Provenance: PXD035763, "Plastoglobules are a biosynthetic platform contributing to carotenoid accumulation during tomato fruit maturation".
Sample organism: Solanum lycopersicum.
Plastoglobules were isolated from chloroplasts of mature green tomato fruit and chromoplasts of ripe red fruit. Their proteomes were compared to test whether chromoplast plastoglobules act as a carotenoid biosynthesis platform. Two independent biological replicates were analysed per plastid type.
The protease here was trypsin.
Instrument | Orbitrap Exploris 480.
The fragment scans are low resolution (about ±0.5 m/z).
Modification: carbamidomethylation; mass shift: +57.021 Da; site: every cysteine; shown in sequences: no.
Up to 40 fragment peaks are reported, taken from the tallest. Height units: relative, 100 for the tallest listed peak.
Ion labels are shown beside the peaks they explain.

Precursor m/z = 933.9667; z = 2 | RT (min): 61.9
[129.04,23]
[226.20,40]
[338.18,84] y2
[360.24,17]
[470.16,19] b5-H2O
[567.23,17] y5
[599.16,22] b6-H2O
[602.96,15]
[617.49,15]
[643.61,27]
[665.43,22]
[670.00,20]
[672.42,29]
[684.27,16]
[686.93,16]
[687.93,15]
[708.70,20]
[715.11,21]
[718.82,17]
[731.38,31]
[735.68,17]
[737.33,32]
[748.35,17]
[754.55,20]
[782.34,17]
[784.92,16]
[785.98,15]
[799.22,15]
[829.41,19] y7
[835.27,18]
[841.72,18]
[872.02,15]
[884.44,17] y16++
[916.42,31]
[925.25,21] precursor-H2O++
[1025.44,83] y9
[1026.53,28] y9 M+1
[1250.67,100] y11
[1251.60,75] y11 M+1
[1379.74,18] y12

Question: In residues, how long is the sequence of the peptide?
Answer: Length: 17 residues.

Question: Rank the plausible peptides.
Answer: VSATEEPKPVYVGGDYR (secure)